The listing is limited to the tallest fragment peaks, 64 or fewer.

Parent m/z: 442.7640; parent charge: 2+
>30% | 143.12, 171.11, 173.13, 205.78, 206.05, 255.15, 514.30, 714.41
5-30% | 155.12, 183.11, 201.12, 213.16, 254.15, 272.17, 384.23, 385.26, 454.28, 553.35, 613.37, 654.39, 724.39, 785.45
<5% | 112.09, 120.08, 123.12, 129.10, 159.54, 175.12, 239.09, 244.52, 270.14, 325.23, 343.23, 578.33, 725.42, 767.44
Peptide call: DGIITLPR
Posterior probability: 30%
Other candidates: something else, probability 70%
Observed mass: 883.513 Da
Matched peaks: 255.15 [y2-NH3], 613.37 [b6], 272.17 [y2], 385.26 [y3], 175.12 [y1], 112.09 [imm(R-NH3)]

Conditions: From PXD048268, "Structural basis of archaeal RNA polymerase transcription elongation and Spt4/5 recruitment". Taxon: Pyrococcus furiosus. Experimental condition: strain: HisOnly; material: His-tag affinity eluate from cell lysate; genotype: plasmid expressing 6xHis-tag only; treatment: pulldown bait: His-tag only (control); time: 12 hours growth; medium: half-strength SME with yeast extract, peptone, pyruvate; setting: 95 °C, anaerobic. Digestion of the proteins employed trypsin. Acquisition was done on Q Exactive HF.